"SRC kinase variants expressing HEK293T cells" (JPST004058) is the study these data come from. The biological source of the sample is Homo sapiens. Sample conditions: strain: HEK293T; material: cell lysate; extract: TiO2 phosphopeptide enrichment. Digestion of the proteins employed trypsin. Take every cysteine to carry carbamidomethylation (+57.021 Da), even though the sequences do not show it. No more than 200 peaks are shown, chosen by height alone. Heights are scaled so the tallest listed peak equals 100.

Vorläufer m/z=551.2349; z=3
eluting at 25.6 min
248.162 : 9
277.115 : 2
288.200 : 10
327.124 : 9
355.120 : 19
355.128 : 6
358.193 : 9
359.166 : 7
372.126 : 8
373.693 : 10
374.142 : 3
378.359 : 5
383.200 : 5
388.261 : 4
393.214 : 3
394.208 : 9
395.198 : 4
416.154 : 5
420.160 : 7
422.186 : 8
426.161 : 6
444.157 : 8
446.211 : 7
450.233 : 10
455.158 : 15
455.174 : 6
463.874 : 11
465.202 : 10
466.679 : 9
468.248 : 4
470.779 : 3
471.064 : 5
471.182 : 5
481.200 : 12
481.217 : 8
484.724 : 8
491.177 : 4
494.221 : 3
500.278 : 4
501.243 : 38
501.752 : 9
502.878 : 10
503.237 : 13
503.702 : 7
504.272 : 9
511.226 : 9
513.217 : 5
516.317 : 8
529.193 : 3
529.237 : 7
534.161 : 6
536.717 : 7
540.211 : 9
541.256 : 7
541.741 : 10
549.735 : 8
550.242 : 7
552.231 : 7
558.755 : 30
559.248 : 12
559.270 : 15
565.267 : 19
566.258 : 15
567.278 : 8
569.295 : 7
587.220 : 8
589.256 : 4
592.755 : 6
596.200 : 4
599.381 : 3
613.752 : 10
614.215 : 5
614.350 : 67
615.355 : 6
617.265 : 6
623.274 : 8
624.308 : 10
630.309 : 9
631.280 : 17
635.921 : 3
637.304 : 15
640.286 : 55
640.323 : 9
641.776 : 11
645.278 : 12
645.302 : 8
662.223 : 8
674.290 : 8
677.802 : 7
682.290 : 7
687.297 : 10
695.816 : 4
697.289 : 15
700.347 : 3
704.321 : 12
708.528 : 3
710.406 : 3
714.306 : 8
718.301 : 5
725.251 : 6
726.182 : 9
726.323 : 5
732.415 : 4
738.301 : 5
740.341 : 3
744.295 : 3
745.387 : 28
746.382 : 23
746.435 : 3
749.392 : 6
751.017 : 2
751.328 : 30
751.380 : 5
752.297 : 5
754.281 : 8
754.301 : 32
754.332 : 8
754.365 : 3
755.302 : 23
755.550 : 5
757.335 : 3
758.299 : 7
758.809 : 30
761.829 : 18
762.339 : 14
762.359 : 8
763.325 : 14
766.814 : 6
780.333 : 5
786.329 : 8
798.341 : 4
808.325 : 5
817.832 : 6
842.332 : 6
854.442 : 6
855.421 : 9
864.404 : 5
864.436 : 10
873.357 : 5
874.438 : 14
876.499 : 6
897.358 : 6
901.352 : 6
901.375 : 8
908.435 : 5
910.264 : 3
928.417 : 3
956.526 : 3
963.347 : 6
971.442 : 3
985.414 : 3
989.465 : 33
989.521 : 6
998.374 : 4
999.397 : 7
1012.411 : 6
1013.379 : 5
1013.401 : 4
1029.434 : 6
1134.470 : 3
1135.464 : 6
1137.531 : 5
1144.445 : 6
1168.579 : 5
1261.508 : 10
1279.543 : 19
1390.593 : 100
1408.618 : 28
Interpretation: EDQYDHLDAADMTK, probability 99%
PTMs: none; Chemical formula: C68H102N18O28S; Monoisotopic mass: 1650.6832 Da; Precursor mass error: -0.2 ppm; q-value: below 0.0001; Species: Homo sapiens; Precursor neutral mass: 1650.683 Da; Stretches of unproven order: D8-A9, D11-M12, T13-K14
Peak labels:
248.16: y2+
355.13: b3-H2O+
494.22: y4+
501.24: y9++
558.76: y10++
565.27: y5+
631.28: y11-H2O++
640.29: y11++
695.82: y12-NH3++
704.32: y12++
744.30: b13-H2O++
751.33: y7+
761.83: y13++
864.40: y8+
901.38: b7+
998.37: b8-H2O+
1279.54: y11+
1390.59: y12-NH3+